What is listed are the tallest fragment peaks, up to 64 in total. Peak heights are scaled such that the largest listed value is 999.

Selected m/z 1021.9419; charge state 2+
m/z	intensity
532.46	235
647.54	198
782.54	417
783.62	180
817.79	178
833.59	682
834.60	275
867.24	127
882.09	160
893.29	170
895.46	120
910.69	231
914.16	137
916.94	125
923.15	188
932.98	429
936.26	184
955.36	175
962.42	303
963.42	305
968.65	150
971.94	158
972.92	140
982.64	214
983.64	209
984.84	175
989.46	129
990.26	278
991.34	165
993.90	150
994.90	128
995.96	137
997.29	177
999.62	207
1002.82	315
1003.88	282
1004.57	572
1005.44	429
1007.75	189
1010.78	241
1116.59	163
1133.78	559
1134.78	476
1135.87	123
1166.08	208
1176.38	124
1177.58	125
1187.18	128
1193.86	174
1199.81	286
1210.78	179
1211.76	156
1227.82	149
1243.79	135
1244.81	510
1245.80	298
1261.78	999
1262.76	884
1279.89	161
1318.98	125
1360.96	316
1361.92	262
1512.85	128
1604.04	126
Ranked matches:
1) YFEDQVQNGEWDEVER	99%
Modified residues: none
Formula: C89H123N23O33
Error: +1.9 ppm
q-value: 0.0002
Precursor neutral mass: 2041.869 Da
Peaks accounted for: {"532.46": "y4", "647.54": "y5", "782.54": "b6", "783.62": "b6 isotope", "833.59": "y6", "834.60": "y6 isotope", "867.24": "y14(2+)", "910.69": "b7", "962.42": "y7", "1116.59": "y9-NH3", "1133.78": "y9", "1134.78": "y9 isotope", "1210.78": "b10", "1211.76": "b10 isotope", "1243.79": "y10-H2O", "1261.78": "y10", "1262.76": "y10 isotope", "1360.96": "y11", "1361.92": "y11 isotope", "1604.04": "y13"}

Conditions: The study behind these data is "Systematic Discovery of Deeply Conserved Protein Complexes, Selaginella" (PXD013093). The sample originates from Selaginella moellendorffii. The sample: run type: fraction series; material: green tissue; extract: native protein extract, size exclusion chromatography; fraction: SEC fraction 12. Protein cleavage by trypsin. MS/MS acquired on Orbitrap Fusion Lumos. Fragments were measured at unit resolution, so match them within 0.5 m/z.